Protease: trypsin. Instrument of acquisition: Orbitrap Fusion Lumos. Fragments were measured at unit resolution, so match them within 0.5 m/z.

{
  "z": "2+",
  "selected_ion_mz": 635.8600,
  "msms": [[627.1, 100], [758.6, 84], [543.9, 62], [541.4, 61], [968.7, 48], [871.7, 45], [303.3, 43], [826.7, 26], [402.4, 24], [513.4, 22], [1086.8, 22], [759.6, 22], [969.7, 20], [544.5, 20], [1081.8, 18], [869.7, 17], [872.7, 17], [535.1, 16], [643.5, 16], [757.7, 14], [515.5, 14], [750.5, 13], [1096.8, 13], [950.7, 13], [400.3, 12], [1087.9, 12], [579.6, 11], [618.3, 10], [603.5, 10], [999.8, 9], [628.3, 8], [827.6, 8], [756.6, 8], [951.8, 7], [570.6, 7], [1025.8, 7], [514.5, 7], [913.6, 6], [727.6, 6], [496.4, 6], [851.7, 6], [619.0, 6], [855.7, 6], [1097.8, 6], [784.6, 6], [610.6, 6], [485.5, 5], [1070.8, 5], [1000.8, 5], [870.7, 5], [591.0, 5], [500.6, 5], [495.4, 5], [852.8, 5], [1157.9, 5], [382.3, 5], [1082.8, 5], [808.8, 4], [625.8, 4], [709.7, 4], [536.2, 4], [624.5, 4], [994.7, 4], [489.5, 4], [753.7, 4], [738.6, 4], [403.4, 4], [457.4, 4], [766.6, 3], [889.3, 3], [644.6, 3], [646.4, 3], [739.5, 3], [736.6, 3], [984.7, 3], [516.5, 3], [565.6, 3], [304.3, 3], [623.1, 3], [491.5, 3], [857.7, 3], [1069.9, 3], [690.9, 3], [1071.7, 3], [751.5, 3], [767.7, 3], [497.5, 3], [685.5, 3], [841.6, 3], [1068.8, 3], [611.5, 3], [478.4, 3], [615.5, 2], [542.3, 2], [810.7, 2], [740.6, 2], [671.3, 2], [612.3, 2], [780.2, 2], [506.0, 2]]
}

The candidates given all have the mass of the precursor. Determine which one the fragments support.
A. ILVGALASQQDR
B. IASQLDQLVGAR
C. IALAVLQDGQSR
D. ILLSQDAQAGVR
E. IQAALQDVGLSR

B, sequence IASQLDQLVGAR. Count the b and y ions that match: 3 for A, 20 for B, 7 for C, 5 for D and 8 for E.

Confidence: 99%
Peak identities: 627.1 = precursor-H2O²⁺ | 758.6 = y7 | 543.9 = y10²⁺ | 968.7 = b9 | 871.7 = y8 | 303.3 = y3 | 402.4 = y4 | 513.4 = b5 | 1086.8 = y10 | 759.6 = y7 iso1 | 969.7 = b9 iso1 | 869.7 = b8 | 872.7 = y8 iso1 | 535.1 = y10-H2O²⁺ | 643.5 = y6 | 515.5 = y5 | 1096.8 = b11 | 950.7 = b9-H2O | 400.3 = b4 | 1087.9 = y10 iso1 | 579.6 = y11²⁺ | 999.8 = y9 | 756.6 = b7 | 951.8 = b9-H2O iso1 | 1025.8 = b10 | 514.5 = b5 iso1 | 496.4 = b5-NH3 | 1097.8 = b11 iso1 | 610.6 = b6-H2O | 485.5 = a5 | 1000.8 = y9 iso1 | 870.7 = b8 iso1 | 495.4 = b5-H2O | 382.3 = b4-H2O | 738.6 = b7-H2O | 403.4 = y4 iso1 | 644.6 = y6 iso1 | 516.5 = y5 iso1